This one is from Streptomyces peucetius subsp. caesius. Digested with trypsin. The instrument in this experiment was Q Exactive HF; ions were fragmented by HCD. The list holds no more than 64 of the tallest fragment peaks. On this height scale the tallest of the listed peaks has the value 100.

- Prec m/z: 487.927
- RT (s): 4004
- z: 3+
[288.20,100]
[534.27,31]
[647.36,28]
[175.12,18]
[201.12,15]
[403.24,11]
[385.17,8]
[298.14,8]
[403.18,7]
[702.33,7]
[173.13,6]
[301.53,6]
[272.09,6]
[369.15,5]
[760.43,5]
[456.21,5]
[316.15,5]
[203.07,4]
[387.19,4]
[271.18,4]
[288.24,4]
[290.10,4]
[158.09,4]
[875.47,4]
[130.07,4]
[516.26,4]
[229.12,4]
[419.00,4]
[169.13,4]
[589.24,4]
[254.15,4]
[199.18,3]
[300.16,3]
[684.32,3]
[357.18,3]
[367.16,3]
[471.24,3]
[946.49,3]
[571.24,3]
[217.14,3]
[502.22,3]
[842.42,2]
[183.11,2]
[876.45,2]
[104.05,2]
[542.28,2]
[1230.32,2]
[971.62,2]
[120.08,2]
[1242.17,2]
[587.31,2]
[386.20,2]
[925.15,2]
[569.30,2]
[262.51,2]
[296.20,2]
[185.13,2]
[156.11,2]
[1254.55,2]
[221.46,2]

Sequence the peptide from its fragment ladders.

A neutral mass of 1460.759 Da follows from the precursor at m/z 487.927 with charge 3+.

y series read C-terminus first; origin at water plus a proton (19.018):
y1 175.12: +156.10 = R
y2 288.20: +113.08 = L/I
y3 403.24: +115.04 = D
y4 534.27: +131.03 = M
y5 647.36: +113.09 = L/I
y6 760.43: +113.07 = L/I
y7 875.47: +115.04 = D
y8 946.49: +71.02 = A
Subtracting the last y ion from MH+: 515.28 = an open gap

With a proton (1.007) as the starting point, the b ladder from the N-terminus reads:
b2 201.12: +200.11 = a gap, perhaps L/I + S, or T + V
b3 316.15: +115.03 = D
b4 403.18: +87.03 = S
b5 516.26: +113.08 = L/I
b6 587.31: +71.05 = A
b7 702.33: +115.02 = D

The steps fix <gap 200.11>DSLADLLMDLR, where a mass stands for residues that they leave open. Leu and Ile weigh the same, so both are written L.

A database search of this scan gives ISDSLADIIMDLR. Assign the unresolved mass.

Gap 200.11 -> IS (200.116)
The peptide's calculated mass is 1460.754 Da.

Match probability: 0.99
Peak assignments:
175.12: y1
288.20: y2
403.24: y3
534.27: y4
647.36: y5
760.43: y6
875.47: y7
946.49: y8
201.12: b2
316.15: b3
403.18: b4
516.26: b5
587.31: b6
702.33: b7
158.09: y1-NH3
271.18: y2-NH3
386.20: y3-NH3
183.11: b2-H2O
298.14: b3-H2O
385.17: b4-H2O
569.30: b6-H2O
684.32: b7-H2O
173.13: a2
185.13: int(LA)
203.07: int(SD)
229.12: int(DI)
272.09: int(SDS-H2O)
290.10: int(SDS)
300.16: int(LAD)
387.19: int(DSLA)
104.05: Imm-M